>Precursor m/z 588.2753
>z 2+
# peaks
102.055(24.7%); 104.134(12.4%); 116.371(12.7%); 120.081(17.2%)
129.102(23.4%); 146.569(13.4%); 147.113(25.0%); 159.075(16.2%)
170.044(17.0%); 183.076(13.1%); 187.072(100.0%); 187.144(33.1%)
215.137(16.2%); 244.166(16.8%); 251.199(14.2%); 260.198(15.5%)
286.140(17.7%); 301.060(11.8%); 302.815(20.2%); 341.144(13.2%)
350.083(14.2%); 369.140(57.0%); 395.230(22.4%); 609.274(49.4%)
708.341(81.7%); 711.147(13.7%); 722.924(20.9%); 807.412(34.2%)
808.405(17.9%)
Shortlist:
* [-17.0265]-QAGEVVC[+45.9877]EAIK: 0.99
PTMs: cyclisation to pyroglutamate on the N-terminus and methylthio (MMTS) blocking on C7 | Calculated mass: 1174.5362 Da | Precursor error: -0.2 ppm | Share of listed intensity explained: 50% | Cleavages seen: 6 of 10 | Protein's organism: Homo sapiens | Neutral mass: 1174.536 Da | Residues whose order the peaks leave open: Q1-A2, G3-E4, C7-A9
Labelled peaks: y1+ (147.11); y2+ (260.20); y5+ (609.27); y6+ (708.34); y7+ (807.41); b2+ (183.08); b4+ (369.14); y1-H2O+ (129.10); a4+ (341.14); internal GEV (286.14); internal C[+45.9877]EA (350.08); immonium E (102.06)

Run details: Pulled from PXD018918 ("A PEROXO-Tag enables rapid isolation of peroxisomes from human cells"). Species sampled: Homo sapiens. Recorded for this sample: strain: HEK293T; material: whole-cell lysate; extract: none (whole-cell digest); pool: Control-PEROXO and HA-PEROXO cells combined, high pH fractionated. Proteolysis was carried out with trypsin. The data come from Q Exactive HF-X.